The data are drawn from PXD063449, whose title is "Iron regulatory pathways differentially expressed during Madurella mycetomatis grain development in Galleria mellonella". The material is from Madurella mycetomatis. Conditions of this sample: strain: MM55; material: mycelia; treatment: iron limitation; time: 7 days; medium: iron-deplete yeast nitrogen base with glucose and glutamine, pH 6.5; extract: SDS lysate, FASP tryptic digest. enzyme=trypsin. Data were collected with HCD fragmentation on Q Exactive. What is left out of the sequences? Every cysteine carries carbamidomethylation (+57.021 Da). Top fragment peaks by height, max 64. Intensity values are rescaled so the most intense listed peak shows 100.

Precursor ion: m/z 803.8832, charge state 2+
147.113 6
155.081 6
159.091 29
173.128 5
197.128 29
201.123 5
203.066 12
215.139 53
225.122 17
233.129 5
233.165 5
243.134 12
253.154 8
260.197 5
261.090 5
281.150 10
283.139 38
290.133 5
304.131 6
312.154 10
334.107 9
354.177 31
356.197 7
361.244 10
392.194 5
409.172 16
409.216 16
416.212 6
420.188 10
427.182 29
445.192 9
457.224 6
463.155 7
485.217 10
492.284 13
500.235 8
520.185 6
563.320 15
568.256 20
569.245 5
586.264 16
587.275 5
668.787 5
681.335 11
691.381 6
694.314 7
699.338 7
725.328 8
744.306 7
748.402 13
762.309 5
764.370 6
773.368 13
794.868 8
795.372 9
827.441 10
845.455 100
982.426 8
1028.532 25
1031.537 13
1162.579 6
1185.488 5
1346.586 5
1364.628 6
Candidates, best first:
1. EISDMWPGQAMTLK: secure
Modifications: none; Molecular formula: C70H111N17O22S2; Theoretical neutral mass: 1605.7531 Da; Mass error: -0.8 ppm; Share of listed intensity explained: 66%; Bond coverage: 11 of 13; Precursor neutral mass: 1605.752 Da; Order not fixed by the main ion series: E1-I2, S3-D4
Explained peaks:
147.11 → y1
155.08 → int PG
159.09 → W immonium
173.13 → int IS-CO
201.12 → int IS
203.07 → int SD
215.14 → a2
225.12 → b2-H2O
243.13 → b2
260.20 → y2
283.14 → int PGQ
304.13 → int AMT
312.15 → b3-H2O
334.11 → int SDM
354.18 → int PGQA
361.24 → y3
427.18 → b4-H2O
445.19 → b4
485.22 → int PGQAM
492.28 → y4
520.19 → int SDMW
563.32 → y5
586.26 → int PGQAMT
691.38 → y6
744.31 → b6-H2O
748.40 → y7
762.31 → b6
794.87 → precursor-H2O++
795.37 → precursor-NH3++
827.44 → y8-H2O
845.46 → y8
1031.54 → y9
1162.58 → y10
1364.63 → y12